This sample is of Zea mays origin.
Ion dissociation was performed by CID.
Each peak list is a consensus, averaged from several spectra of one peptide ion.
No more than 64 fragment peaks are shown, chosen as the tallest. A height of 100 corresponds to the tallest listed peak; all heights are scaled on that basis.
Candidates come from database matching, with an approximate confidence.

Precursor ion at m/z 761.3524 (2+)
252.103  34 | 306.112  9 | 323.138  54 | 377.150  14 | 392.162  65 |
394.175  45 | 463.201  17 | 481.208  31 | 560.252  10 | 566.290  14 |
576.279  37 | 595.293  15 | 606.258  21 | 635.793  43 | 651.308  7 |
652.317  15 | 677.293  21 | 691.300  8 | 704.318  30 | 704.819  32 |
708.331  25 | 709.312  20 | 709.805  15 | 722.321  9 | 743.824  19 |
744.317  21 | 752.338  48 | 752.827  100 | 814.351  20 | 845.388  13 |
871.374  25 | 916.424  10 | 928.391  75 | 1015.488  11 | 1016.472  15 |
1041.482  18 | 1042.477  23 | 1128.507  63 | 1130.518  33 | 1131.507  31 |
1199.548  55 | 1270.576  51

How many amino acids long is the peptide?
The peptide is 15 residues long.

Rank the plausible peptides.
NHAASLGGHAVDGC[Carbamidomethyl]R - confident

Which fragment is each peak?
y3 at 392.162 | y5 at 606.258 | y6 at 677.293 | y7 at 814.351 | y8 at 871.374 | y9 at 928.391 | y10 at 1041.482 | y11 at 1128.507 | y12 at 1199.548 | y13 at 1270.576 | y13++ at 635.793 | y14++ at 704.318 | b2 at 252.103 | b3 at 323.138 | b4 at 394.175 | b5 at 481.208 | b7 at 651.308 | b8 at 708.331 | b9 at 845.388 | b10 at 916.424 | b11 at 1015.488 | b12 at 1130.518 | b3-NH3 at 306.112 | b4-NH3 at 377.150 | b5-H2O at 463.201 | b6-H2O at 576.279 | b8-NH3 at 691.300 | p-H2O++ at 752.338 | p-NH3++ at 752.827 | y14++ iso1 at 704.819 | y10 iso1 at 1042.477 | b12 iso1 at 1131.507